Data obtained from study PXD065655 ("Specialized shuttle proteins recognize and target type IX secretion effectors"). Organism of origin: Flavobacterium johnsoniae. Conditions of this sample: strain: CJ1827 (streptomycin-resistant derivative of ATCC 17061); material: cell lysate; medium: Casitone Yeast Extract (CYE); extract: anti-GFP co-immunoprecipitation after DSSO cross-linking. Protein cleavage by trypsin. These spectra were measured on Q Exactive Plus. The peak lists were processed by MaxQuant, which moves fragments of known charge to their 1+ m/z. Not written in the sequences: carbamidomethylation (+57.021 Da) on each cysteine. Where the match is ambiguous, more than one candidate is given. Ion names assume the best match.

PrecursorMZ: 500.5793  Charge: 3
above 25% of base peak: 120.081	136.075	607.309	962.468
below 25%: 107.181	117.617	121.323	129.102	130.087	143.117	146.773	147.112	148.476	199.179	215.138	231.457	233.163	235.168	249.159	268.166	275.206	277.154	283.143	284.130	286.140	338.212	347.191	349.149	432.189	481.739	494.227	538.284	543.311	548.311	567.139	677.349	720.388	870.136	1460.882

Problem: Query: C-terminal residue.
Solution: K = lysine.

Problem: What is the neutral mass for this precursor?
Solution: Using (m/z − 1.00728) × 3, the mass is 1498.716 Da.

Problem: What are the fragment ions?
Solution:
y1-H2O 129.102
y1-NH3 130.087
Imm-Y 136.075
y1 147.112
y3 347.191
NAY internal 349.149
b4 432.189
y4 494.227
y5-CH4SO 543.311
y5 607.309
y6 720.388

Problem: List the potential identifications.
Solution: M(+15.99)VNAYNALLM(+15.99)AEK [0.99]

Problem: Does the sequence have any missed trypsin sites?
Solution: No missed sites.

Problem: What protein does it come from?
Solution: Subtilase family protein (SAMN05444388_101751, A0A1M5H8U8), residues 528 to 540.